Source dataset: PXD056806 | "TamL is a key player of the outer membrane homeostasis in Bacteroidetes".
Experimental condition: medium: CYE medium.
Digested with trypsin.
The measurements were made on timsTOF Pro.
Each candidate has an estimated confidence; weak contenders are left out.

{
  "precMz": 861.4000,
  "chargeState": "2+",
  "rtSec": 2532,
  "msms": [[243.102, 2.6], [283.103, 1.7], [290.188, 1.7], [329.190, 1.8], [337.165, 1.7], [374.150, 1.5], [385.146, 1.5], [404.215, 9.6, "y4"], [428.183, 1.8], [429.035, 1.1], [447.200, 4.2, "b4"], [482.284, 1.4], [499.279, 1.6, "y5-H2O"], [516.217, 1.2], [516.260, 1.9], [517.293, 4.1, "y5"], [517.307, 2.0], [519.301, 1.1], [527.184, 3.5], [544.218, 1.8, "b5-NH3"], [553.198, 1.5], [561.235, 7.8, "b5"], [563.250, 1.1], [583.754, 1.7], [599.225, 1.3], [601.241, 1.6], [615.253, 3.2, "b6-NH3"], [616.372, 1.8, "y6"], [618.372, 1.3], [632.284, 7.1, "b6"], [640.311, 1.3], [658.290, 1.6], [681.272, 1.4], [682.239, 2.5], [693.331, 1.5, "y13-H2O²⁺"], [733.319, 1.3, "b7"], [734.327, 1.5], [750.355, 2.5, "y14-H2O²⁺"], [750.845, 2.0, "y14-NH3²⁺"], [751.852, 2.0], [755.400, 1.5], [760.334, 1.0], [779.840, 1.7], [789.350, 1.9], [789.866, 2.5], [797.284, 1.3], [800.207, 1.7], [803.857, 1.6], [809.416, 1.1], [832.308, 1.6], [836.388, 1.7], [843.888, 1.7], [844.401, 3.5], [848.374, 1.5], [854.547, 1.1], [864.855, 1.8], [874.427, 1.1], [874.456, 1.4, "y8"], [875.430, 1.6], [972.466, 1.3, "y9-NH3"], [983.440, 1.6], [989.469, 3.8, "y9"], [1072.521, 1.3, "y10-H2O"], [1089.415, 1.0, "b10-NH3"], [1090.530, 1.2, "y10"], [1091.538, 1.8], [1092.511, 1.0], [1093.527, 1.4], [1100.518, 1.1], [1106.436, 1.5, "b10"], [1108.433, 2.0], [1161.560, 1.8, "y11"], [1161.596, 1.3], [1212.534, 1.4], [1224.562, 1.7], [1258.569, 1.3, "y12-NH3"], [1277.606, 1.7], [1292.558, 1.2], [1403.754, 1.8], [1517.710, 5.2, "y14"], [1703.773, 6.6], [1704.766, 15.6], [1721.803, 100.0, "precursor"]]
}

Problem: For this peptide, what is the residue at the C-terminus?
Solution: Residue: lysine (K).

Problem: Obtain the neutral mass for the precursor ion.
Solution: A neutral mass of 1720.785 Da follows from (m/z − 1.00728) × 2.

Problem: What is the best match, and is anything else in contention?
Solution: FGNQNATDEEVIDAAK (prob. 0.99)